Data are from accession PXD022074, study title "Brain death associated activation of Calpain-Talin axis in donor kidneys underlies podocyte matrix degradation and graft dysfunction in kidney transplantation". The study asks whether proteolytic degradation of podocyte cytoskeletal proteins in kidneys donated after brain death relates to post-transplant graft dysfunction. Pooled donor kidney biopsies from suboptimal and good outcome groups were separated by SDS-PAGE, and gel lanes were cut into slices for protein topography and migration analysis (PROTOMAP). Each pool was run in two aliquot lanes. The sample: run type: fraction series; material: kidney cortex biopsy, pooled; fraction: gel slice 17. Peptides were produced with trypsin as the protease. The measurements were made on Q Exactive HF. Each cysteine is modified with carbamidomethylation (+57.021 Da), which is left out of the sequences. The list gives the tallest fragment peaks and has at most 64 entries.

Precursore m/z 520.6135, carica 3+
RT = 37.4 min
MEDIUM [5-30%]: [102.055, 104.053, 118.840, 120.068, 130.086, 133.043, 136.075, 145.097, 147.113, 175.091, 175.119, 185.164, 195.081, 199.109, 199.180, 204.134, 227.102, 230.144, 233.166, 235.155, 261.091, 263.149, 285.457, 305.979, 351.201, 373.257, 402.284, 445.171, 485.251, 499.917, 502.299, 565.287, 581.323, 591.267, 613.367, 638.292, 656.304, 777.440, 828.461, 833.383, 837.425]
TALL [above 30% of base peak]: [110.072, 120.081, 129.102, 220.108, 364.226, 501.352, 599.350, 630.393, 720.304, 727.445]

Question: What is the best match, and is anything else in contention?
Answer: KM(ox)WEELPEVVRK [firm, 99%]

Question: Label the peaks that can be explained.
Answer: 147.113 = y1; 402.284 = y3; 501.352 = y4; 630.393 = y5; 727.445 = y6; 364.226 = y6(2+); 591.267 = b4; 720.304 = b5; 833.383 = b6; 129.102 = y1-18; 130.086 = y1-17; 613.367 = y5-17; 656.304 = b5-64; 445.171 = internal WEE; 102.055 = immonium E; 104.053 = immonium M

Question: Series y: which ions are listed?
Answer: y1, y3, y4, y5 and y6.

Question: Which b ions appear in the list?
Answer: b4, b5 and b6.

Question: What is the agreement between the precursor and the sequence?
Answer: Theory gives m/z 520.6132; the error is then +0.6 ppm.

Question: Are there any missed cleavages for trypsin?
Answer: Total missed: 2 (after K1 and R11).